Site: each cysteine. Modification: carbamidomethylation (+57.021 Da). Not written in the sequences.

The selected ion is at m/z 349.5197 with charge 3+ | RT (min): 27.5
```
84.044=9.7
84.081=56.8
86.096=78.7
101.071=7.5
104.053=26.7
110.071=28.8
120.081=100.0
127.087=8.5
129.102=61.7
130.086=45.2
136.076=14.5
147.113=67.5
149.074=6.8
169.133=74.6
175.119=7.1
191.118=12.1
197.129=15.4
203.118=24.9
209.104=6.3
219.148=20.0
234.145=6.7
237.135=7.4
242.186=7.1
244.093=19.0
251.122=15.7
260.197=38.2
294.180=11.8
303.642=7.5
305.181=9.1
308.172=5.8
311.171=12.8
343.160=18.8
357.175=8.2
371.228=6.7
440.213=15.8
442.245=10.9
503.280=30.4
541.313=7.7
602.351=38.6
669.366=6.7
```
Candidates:
* VFMQVHASK (0.99)
PTMs: none; Formula: C47H75N13O12S; Calculated mass: 1045.5379 Da; Error: -0.6 ppm; Intensity explained: 49%; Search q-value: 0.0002; Taxon: Homo sapiens; Observed mass: 1045.537 Da; Order not fixed by the main ion series: V1-M3
Assignments:
84.044 Imm-Q-NH3
84.081 Imm-K-NH3
101.071 Imm-Q
104.053 Imm-M
110.071 Imm-H
120.081 Imm-F
129.102 y1-H2O
130.086 y1-NH3
147.113 y1
219.148 a2
234.145 y2
305.181 y3
308.172 int VHA
442.245 y4
541.313 y5
669.366 y6

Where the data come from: Species in the dataset: Caenorhabditis elegans and Homo sapiens. Digestion was done with trypsin. Tandem mass spectra were obtained on Q Exactive HF by means of HCD fragmentation.